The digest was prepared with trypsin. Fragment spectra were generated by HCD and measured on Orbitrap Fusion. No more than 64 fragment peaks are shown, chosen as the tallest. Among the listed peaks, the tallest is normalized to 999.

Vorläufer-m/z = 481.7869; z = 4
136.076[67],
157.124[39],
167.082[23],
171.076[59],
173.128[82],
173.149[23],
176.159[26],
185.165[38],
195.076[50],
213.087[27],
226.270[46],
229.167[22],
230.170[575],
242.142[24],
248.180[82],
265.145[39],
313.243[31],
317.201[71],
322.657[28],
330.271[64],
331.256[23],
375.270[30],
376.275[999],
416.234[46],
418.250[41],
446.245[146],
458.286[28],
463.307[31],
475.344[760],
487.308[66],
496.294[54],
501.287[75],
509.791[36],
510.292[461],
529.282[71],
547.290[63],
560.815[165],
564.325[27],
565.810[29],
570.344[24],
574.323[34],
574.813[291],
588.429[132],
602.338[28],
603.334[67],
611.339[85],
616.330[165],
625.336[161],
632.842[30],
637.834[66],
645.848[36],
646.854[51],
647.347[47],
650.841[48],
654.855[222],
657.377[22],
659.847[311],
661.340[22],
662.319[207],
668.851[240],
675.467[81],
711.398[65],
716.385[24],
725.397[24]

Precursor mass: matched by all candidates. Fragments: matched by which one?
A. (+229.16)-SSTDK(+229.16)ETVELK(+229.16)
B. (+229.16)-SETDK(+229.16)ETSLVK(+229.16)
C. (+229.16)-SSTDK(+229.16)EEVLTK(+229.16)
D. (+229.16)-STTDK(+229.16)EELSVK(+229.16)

Candidate B, (+229.16)-SETDK(+229.16)ETSLVK(+229.16).

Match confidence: 99%
Identified fragments: 376.275 [y1], 475.344 [y2], 588.429 [y3], 675.467 [y4], 317.201 [b1], 446.245 [b2], 547.290 [b3], 662.319 [b4], 510.292 [b5++], 574.813 [b6++], 625.336 [b7++], 668.851 [b8++], 725.397 [b9++], 529.282 [b3-H2O], 501.287 [b5-H2O++], 565.810 [b6-H2O++], 616.330 [b7-H2O++], 659.847 [b8-H2O++], 716.385 [b9-H2O++], 418.250 [a2], 487.308 [K(+229.16)E internal], 602.338 [DK(+229.16)E internal], 230.170 [whole tag]